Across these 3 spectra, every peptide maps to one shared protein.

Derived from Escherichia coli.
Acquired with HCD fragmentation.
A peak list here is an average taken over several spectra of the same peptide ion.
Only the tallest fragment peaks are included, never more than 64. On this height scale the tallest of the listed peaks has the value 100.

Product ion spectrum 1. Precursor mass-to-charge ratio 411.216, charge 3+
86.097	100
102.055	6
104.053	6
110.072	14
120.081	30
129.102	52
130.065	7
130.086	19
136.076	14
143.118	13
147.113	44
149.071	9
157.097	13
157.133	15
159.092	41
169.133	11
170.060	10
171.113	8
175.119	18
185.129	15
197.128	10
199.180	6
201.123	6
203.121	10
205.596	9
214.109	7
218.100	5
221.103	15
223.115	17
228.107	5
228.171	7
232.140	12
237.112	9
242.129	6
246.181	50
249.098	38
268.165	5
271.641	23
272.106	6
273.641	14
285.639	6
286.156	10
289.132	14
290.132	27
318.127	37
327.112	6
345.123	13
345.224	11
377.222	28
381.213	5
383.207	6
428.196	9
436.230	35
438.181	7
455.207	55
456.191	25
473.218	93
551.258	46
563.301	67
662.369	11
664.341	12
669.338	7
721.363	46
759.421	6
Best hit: KC(cam)PSPVWMVK
Certainty: 0.99
Peak identities: [(473.218, "b4"), (563.301, "y4"), (455.207, "b4-H2O"), (129.102, "y1-H2O"), (246.181, "y2"), (147.113, "y1"), (159.092, "immonium W"), (318.127, "internal-WM"), (377.222, "y3"), (290.132, "internal-WM-CO"), (456.191, "b4-NH3"), (130.086, "y1-NH3"), (273.641, "y4-NH3²⁺"), (289.132, "b2"), (345.123, "internal-C(cam)PS"), (662.369, "y5"), (169.133, "internal-PV-CO"), (286.156, "internal-VW"), (197.128, "internal-PV"), (237.112, "b4²⁺"), (228.171, "y2-H2O"), (669.338, "b6"), (104.053, "immonium M"), (272.106, "b2-NH3"), (285.639, "b5²⁺"), (759.421, "y6"), (383.207, "internal-PVW"), (327.112, "internal-C(cam)PS-H2O"), (381.213, "internal-PSPV"), (228.107, "b4-H2O²⁺")]

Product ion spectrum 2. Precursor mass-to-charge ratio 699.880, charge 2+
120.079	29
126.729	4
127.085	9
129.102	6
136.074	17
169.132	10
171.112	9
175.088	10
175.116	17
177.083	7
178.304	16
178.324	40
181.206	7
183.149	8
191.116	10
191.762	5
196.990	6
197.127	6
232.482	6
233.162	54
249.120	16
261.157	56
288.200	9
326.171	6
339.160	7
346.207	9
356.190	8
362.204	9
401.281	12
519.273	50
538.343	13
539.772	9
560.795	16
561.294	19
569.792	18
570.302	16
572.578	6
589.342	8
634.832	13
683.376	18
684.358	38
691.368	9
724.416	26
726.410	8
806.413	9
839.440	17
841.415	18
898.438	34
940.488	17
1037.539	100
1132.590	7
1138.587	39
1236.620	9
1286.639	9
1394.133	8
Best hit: IFTPTDWHLLR
Certainty: 0.99
Peak identities: [(1037.539, "y8"), (261.157, "b2"), (233.162, "a2"), (519.273, "y8²⁺"), (1138.587, "y9"), (120.079, "immonium F"), (724.416, "y5"), (561.294, "y9-H2O²⁺ 13C"), (569.792, "y9²⁺"), (175.116, "y1"), (940.488, "y7"), (839.440, "y6"), (249.120, "internal-FT"), (560.795, "y9-H2O²⁺"), (570.302, "y9²⁺ 13C"), (538.343, "y4"), (401.281, "y3"), (288.200, "y2"), (362.204, "b3")]

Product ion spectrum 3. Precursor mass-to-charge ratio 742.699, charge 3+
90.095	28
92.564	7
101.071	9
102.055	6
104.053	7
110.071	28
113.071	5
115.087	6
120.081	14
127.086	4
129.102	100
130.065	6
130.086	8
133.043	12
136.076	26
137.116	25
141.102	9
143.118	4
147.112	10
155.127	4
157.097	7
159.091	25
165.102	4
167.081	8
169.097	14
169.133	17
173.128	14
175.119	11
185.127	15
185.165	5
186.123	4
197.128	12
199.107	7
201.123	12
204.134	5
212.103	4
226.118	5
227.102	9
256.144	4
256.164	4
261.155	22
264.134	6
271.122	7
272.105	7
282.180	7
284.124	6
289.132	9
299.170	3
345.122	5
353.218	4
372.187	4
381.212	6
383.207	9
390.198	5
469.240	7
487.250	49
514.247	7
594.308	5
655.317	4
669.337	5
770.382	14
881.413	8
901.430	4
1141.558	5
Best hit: KC(cam)PSPVWMVKDQPWPEGGK
Certainty: 0.99
Peak identities: [(129.102, "y1-H2O"), (487.250, "y5"), (159.091, "immonium W"), (261.155, "y3"), (770.382, "y7"), (133.043, "immonium C(cam)"), (147.112, "y1"), (101.071, "immonium Q"), (289.132, "b2"), (383.207, "internal-PVW"), (130.086, "y1-NH3"), (881.413, "y8-NH3"), (514.247, "internal-PVWM"), (272.105, "b2-NH3"), (271.122, "b2-H2O"), (104.053, "immonium M"), (469.240, "y5-H2O"), (284.124, "internal-PEG"), (381.212, "internal-PSPV"), (102.055, "immonium E"), (345.122, "internal-C(cam)PS"), (204.134, "y2"), (390.198, "y4"), (669.337, "b6"), (1141.558, "y10"), (186.123, "y2-H2O"), (372.187, "y4-H2O"), (655.317, "y6-H2O")]

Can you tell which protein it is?
Universal stress protein E (uspE, P0AAC0).

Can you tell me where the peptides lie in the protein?
IFTPTDWHLLR (126-136), KCPSPVWMVK (137-146), KCPSPVWMVKDQPWPEGGK (137-155).

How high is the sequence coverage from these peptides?
A total of 30 of 316 residues (9%).